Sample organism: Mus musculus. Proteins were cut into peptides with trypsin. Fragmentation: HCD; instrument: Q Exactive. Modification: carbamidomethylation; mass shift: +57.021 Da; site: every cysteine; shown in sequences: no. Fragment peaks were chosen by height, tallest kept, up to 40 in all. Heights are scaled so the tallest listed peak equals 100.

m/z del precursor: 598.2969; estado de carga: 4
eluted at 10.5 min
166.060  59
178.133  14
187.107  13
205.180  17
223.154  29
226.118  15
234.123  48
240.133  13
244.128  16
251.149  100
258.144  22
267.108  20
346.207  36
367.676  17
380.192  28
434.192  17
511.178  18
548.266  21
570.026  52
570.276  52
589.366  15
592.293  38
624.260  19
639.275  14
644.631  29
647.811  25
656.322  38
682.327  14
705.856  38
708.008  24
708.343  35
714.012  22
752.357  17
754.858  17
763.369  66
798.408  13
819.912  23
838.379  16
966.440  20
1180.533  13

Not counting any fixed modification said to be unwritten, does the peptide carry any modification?
None to report.

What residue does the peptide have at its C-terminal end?
Lysine (K).

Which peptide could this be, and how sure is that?
1. IHEEDKIDVQGGRDHLSDAQK, 0.99

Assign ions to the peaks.
251.15: b2
763.37: y14++
570.03: y20++++
570.28: y20++++ isotope
592.29: y11++
656.32: y12++
705.86: y13++
346.21: y3
223.15: a2
380.19: b3
647.81: y12-NH3++
819.91: y15++
714.01: y19+++
258.14: y2-NH3
548.27: y5
267.11: HE internal
624.26: b5
511.18: HEED internal
367.68: b6-H2O++
752.36: b6
754.86: y14-NH3++
244.13: DK internal
682.33: b18+++
798.41: y7